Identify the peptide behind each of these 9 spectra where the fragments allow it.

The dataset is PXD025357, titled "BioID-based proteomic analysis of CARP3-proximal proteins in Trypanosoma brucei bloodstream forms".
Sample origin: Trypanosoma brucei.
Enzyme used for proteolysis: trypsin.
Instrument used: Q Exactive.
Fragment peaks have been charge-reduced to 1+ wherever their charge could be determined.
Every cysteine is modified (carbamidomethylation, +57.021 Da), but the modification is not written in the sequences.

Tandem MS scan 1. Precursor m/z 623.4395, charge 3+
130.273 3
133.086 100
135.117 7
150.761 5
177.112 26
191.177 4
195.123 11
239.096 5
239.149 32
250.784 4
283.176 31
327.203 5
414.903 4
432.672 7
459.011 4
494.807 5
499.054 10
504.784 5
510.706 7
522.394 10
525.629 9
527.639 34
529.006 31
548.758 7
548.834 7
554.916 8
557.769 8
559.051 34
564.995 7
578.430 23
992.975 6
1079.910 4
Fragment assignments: nothing assigned
Top candidate: none found

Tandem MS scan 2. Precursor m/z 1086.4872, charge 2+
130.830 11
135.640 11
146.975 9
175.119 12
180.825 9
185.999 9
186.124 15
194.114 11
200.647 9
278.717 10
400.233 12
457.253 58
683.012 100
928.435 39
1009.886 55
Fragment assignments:
175.119 y1 +R
400.233 y4 +PGA
457.253 y5 +G
928.435 y10
186.124 a2
Top candidate: NVDETEAEQDLGEDAVGPGAR (prob. 60%); else something unlisted (prob. 40%)

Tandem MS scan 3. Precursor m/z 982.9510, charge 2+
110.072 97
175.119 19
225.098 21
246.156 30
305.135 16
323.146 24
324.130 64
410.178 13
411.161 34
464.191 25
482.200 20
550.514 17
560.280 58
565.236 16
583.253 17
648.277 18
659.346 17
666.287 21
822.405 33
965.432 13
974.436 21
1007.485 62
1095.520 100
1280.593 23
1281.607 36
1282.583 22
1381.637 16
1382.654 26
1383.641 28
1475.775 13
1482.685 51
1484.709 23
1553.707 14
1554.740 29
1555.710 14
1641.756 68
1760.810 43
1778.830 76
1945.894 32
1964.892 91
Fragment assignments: nothing assigned
Top candidate: unassigned

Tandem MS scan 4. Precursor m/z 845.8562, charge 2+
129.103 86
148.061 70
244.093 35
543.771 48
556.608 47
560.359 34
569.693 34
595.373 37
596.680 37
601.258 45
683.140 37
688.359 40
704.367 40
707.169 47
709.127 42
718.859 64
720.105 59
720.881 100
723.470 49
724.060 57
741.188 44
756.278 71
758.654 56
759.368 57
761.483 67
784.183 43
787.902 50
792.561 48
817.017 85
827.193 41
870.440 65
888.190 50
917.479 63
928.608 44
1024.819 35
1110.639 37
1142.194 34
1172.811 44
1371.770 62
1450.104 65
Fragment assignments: nothing assigned
Top candidate: unknown

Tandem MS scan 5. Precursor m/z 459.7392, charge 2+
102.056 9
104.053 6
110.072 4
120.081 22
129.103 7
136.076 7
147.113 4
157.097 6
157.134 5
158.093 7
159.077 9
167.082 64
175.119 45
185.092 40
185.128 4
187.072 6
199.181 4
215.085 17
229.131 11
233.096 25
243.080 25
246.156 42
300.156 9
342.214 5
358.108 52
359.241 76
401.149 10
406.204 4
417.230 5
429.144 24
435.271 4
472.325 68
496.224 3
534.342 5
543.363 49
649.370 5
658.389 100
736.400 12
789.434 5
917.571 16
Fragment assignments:
175.119 y1 +R
246.156 y2 +A
359.241 y3 +I
472.325 y4 +L
543.363 y5 +A
658.389 y6 +D
789.434 y7 +M
158.093 y1-NH3
229.131 y2-NH3
342.214 y3-NH3
243.080 b2-H2O
358.108 b3-H2O
429.144 b4-H2O
102.056 a1
233.096 a2
157.134 internal AL-CO
159.077 internal DA-CO
185.128 internal AL
187.072 internal DA
300.156 internal DAL
104.053 imm M
Top candidate: EMDALIAR (prob. 99%)
Chemical formula: C38H67N11O13S; Mass error: -0.2 ppm; Intensity explained: 71%; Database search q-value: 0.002; From protein: Uncharacterized protein (Tb09.211.1150, Q38E40)

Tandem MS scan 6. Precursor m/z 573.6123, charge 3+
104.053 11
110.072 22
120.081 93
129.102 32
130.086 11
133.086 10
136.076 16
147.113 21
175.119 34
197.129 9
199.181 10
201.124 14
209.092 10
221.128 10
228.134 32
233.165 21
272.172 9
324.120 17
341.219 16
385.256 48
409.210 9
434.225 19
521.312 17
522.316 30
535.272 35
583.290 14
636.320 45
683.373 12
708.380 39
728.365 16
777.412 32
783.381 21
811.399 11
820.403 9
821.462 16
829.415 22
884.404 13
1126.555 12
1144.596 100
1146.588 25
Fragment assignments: nothing assigned
Top candidate: no reliable match

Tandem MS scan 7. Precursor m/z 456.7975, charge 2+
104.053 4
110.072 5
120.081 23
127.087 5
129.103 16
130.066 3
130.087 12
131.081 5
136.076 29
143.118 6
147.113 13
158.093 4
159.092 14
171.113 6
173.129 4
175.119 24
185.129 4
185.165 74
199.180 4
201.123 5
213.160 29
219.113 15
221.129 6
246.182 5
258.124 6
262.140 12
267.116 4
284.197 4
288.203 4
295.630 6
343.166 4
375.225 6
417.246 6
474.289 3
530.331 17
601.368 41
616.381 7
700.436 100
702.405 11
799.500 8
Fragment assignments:
175.119 y1 +R
417.246 y3 +LE
530.331 y4 +L
601.368 y5 +A
700.436 y6 +V
799.500 y7 +V
213.160 b2 +LV
158.093 y1-NH3
185.165 a2
143.118 internal VA-CO
171.113 internal VA
185.129 internal AL
284.197 internal VAL
Top candidate: LVVALLER (prob. 95%)
Chemical formula: C42H77N11O11; Mass error: +0.0 ppm; Intensity explained: 58%; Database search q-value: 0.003; From protein: Uncharacterized protein (Tb10.61.1170, Q387Y0)

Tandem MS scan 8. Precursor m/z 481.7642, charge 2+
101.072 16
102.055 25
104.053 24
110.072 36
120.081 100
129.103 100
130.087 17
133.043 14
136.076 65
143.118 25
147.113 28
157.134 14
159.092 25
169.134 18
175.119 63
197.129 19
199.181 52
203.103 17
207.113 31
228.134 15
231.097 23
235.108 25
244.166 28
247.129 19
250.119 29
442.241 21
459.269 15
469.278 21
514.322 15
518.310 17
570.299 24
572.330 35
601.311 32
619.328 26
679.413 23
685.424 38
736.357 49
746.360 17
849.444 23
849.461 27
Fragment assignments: nothing assigned
Top candidate: unidentified

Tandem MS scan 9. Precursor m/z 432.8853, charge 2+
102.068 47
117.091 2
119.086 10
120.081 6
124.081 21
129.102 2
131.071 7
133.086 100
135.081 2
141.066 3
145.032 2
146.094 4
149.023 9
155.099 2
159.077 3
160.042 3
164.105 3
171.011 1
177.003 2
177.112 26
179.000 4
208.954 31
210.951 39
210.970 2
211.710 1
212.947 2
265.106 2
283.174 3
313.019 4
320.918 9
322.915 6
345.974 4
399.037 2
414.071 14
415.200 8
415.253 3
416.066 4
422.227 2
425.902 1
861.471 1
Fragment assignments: nothing assigned
Top candidate: not identified